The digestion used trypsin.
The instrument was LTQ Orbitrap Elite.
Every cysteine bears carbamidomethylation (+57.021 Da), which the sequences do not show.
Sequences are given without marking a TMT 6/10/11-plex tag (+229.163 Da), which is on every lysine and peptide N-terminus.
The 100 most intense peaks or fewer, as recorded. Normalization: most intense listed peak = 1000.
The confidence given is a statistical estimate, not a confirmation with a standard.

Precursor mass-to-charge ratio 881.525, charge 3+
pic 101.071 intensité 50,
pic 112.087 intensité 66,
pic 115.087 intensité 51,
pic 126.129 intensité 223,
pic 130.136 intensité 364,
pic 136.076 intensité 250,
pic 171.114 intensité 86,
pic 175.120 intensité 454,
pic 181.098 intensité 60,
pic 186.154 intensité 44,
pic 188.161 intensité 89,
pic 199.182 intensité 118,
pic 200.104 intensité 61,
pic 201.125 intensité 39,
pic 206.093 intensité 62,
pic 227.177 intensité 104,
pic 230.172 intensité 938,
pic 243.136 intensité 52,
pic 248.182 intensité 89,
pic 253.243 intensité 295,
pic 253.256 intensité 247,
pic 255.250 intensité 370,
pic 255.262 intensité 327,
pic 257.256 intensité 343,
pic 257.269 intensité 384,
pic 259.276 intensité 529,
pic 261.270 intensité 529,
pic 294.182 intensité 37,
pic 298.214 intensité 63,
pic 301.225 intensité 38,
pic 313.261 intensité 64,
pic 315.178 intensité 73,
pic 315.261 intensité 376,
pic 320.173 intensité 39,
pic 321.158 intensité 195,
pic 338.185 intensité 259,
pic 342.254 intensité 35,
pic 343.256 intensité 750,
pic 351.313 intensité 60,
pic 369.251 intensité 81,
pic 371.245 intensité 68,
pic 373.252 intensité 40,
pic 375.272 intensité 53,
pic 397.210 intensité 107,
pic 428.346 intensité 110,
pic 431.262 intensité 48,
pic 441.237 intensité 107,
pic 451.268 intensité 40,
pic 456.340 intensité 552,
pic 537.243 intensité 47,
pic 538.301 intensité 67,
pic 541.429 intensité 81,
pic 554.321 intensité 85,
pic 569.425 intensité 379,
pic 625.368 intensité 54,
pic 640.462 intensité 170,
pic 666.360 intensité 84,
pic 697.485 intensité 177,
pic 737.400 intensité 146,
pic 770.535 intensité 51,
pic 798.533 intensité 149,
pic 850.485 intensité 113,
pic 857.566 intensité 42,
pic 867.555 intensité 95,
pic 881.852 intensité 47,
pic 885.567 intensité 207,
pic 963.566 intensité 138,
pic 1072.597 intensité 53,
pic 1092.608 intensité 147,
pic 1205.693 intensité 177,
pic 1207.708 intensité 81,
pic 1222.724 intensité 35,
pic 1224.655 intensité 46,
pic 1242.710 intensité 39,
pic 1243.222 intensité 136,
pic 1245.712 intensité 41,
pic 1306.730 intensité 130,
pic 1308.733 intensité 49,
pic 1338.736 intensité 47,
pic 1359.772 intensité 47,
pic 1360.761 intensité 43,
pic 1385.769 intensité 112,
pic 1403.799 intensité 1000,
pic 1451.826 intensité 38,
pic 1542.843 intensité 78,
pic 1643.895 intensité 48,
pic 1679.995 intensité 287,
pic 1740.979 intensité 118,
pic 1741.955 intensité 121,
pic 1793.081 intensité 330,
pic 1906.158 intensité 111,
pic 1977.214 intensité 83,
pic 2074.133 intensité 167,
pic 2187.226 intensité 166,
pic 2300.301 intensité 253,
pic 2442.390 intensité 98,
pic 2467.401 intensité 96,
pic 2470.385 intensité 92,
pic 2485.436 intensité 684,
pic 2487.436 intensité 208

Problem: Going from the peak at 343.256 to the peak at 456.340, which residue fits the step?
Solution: Observed difference: 113.084. Matching residue: leucine or isoleucine (L/I). Residue mass: 113.084.

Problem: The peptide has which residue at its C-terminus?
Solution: Arginine (R)

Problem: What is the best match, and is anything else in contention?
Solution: LLIAGTSPTRPTLELIAQSLYR
ID confidence: 99%

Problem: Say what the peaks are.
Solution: 1403.799 = y12 | 230.172 = intact tag | 343.256 = b1 | 456.340 = b2 | 175.120 = y1 | 569.425 = b3 | 315.261 = a1 | 130.136 = reporter | 1793.081 = b15 | 1679.995 = b14 | 338.185 = y2 | 2300.301 = y21 | 136.076 = imm Y | 126.129 = reporter | 885.567 = b7 | 321.158 = y2-NH3 | 1205.693 = y10 | 697.485 = b5 | 640.462 = b4 | 2074.133 = y19 | 2187.226 = y20 | 798.533 = b6 | 1092.608 = y9 | 737.400 = y6 | 963.566 = y8 | 1306.730 = y11 | 199.182 = LI-CO internal | 1740.979 = y15-NH3 | 850.485 = y7 | 1906.158 = b16 | 428.346 = a2 | 441.237 = PTLE internal | 227.177 = LI internal | 867.555 = b7-H2O | 554.321 = PTLEL internal | 666.360 = y5 | 1977.214 = b17 | 541.429 = a3 | 538.301 = y4 | 112.087 = imm R-NH3 | 298.214 = LIA internal | 200.104 = AQ internal | 243.136 = LE internal | 770.535 = a6 | 101.071 = imm Q | 857.566 = a7 | 451.268 = y3 | 320.173 = y2-H2O | 201.125 = SL internal

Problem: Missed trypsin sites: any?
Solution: There are none.

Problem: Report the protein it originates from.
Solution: Vitellogenin (MGAL_10B083961, A0A8B6F3S5), residues 649 to 670.

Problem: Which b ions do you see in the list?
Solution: b1, b2, b3, b4, b5, b6, b7, b14, b15, b16 and b17.